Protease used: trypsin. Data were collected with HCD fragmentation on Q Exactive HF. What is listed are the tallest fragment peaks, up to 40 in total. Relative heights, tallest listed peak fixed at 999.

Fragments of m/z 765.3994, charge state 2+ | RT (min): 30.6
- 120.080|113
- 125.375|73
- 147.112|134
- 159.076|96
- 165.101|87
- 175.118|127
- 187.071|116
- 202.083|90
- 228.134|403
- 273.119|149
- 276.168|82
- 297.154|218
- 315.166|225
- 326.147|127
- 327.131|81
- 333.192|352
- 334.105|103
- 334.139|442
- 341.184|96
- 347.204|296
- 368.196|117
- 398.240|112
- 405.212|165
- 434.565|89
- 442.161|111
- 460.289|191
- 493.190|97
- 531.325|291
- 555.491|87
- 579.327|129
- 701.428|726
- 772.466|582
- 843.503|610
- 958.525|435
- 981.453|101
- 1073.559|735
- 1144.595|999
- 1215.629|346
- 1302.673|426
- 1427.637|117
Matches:
#1 INSAADDAAGLAIATR, high
PTMs: none
Formula: C63H108N20O24
Precursor mass error: -0.2 ppm
Matched intensity: 74%
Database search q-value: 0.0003
Order not shown by the fragments: I1-N2, G10-L11
What each peak is: internal SA at 159.08, y1 at 175.12, internal AD at 187.07, internal NS at 202.08, b2 at 228.13, internal NSA at 273.12, y2 at 276.17, b3-H2O at 297.15, b3 at 315.17, y3 at 347.20, b4-H2O at 368.20, y4 at 460.29, y5 at 531.33, y7 at 701.43, y8 at 772.47, y9 at 843.50, y10 at 958.53, y11 at 1073.56, y12 at 1144.60, y13 at 1215.63, y14 at 1302.67